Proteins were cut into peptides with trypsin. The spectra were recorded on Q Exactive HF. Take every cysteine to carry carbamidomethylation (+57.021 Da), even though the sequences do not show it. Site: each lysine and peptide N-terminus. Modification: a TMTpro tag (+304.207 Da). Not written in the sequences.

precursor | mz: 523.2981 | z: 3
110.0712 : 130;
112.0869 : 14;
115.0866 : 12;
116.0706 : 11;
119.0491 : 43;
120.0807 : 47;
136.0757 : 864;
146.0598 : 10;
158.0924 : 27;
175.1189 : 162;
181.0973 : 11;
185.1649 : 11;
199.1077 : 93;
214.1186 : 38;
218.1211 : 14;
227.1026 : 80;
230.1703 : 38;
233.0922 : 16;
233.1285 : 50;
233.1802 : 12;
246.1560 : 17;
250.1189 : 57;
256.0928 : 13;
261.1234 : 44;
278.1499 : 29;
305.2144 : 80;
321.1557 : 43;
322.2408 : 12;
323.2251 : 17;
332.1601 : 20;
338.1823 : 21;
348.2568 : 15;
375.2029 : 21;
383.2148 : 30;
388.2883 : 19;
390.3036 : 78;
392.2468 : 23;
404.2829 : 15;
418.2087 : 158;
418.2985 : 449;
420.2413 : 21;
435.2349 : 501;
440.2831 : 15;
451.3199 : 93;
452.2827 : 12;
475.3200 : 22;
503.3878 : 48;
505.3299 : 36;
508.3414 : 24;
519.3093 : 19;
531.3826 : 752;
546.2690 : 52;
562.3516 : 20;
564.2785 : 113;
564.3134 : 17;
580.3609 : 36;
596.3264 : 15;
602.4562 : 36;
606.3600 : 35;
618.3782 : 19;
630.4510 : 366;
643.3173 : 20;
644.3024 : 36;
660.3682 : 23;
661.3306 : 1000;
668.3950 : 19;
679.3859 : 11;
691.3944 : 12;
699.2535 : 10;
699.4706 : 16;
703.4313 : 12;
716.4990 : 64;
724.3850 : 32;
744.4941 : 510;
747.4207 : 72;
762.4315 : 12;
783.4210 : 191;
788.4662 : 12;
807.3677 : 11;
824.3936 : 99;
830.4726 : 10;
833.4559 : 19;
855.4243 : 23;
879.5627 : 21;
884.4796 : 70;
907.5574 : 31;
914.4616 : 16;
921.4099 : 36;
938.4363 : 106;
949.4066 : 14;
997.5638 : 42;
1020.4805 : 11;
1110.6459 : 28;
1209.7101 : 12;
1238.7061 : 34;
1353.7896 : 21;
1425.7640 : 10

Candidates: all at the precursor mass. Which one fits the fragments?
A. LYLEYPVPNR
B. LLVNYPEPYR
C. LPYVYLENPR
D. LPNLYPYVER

Answer: B
b and y ions matched: 2 for A, 13 for B, 2 for C and 2 for D.

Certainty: 99%
Peak annotations:
- y5, 661.3306
- immonium Y, 136.0757
- b2, 531.3826
- b4, 744.4941
- y3, 435.2349
- b1, 418.2985
- b3, 630.4510
- y1, 175.1189
- y3-NH3, 418.2087
- y4, 564.2785
- y7, 938.4363
- y6, 824.3936
- int. PE-CO, 199.1077
- whole tag, 305.2144
- int. PE, 227.1026
- a1, 390.3036
- a4, 716.4990
- y4-H2O, 546.2690
- int. YP-CO, 233.1285
- a2, 503.3878
- int. YP, 261.1234
- y2-NH3, 321.1557
- int. VN, 214.1186
- a3, 602.4562
- y7-NH3, 921.4099
- y5-NH3, 644.3024
- b5, 907.5574
- y1-NH3, 158.0924
- a5, 879.5627
- y2, 338.1823
- y5-H2O, 643.3173
- y3^2+, 218.1211
- immonium R-NH3, 112.0869
- y8-NH3, 1020.4805
- y6-NH3, 807.3677